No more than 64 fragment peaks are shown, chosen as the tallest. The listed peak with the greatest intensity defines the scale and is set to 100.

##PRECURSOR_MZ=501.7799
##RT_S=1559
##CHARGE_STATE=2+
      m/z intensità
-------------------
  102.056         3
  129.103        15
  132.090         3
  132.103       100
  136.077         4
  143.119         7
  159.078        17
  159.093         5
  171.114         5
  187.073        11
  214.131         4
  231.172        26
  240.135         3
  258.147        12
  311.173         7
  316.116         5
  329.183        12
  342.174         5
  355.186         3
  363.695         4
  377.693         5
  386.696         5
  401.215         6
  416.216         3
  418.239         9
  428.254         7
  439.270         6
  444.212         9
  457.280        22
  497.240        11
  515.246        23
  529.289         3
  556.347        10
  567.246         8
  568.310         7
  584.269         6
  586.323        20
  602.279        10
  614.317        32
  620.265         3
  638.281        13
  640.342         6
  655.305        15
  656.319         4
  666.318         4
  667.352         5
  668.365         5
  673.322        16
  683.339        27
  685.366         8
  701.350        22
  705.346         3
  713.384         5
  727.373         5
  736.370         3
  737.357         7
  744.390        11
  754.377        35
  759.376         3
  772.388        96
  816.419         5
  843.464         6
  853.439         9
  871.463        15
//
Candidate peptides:
- DAEKAVSAVL | confident, 99%
Calculated monoisotopic mass: 1001.5393 Da | Share of listed intensity explained: 70% | Bond coverage: 8 of 9 | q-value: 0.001 | Observed mass: 1001.545 Da
Peak assignments:
  132.103 y1
  772.388 b8
  754.377 b8-H2O
  614.317 b6
  683.339 b7-H2O
  231.172 y2
  515.246 b5
  701.350 b7
  586.323 a6
  159.078 a2
  871.463 b9
  329.183 internal AEK
  258.147 internal EK
  744.390 a8
  187.073 b2
  497.240 b5-H2O
  853.439 b9-H2O
  444.212 b4
  428.254 internal EKAV
  143.119 internal AV-CO
  311.173 internal AEK-H2O
  843.464 a9
  377.693 b8-H2O(2+)
  342.174 b7-H2O(2+)
  316.116 b3
  171.114 internal AV
  386.696 b8(2+)
  416.216 a4
  240.135 internal EK-H2O
  102.056 E immonium

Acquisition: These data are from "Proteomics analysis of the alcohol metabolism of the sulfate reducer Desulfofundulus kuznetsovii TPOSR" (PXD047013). The sample originates from Desulfofundulus sp. TPOSR. Conditions of this sample: strain: TPOSR (DSM 110707); genome: GCF_011393055.1; material: cells; treatment: methanol (20 mM) as electron donor; time: mid-exponential phase. Protease: trypsin. The peptide ions were fragmented by HCD; the mass spectrometer was Orbitrap Exploris 480.